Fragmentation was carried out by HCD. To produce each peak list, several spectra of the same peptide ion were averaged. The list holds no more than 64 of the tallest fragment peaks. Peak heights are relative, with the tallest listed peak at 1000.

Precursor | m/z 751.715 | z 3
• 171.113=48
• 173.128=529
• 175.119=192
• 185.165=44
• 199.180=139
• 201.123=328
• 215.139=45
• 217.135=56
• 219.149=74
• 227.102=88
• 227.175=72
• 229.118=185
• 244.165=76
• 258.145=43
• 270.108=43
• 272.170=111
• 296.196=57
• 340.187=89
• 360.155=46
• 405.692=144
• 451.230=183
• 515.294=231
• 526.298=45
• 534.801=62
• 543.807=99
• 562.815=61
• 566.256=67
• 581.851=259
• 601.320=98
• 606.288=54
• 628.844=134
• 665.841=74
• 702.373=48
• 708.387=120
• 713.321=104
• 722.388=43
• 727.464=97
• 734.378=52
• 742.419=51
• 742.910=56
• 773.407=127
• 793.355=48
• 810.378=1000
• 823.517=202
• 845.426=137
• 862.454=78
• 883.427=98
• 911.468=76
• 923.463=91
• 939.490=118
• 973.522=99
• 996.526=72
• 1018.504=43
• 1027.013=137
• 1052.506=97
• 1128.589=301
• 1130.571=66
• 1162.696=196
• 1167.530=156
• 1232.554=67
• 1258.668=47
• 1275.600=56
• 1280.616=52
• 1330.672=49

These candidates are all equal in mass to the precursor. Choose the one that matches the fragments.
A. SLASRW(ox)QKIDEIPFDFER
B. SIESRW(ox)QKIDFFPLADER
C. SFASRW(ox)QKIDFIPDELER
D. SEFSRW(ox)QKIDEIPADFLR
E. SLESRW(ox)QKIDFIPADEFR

The peptide is SLASRW(ox)QKIDEIPFDFER (A). b and y ions matched to peaks: 20 for A, 3 for B, 2 for C, 1 for D and 5 for E.

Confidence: confident
Ions assigned:
- y6, 810.378
- a2, 173.128
- b2, 201.123
- b5, 515.294
- y1, 175.119
- internal ID, 229.118
- y3, 451.230
- y9, 1167.530
- y6²⁺, 405.692
- b7, 845.426
- y16²⁺, 1027.013
- y5, 713.321
- b9²⁺, 543.807
- b8, 973.522
- b10²⁺, 601.320
- y8, 1052.506
- y7, 923.463
- internal EIP, 340.187
- a3, 244.165
- b11²⁺, 665.841
- y4, 566.256
- b9-H2O²⁺, 534.801
- y10, 1280.616
- b11, 1330.672
- y6-NH3, 793.355
- internal PFD, 360.155
- b12²⁺, 722.388
- y16-NH3²⁺, 1018.504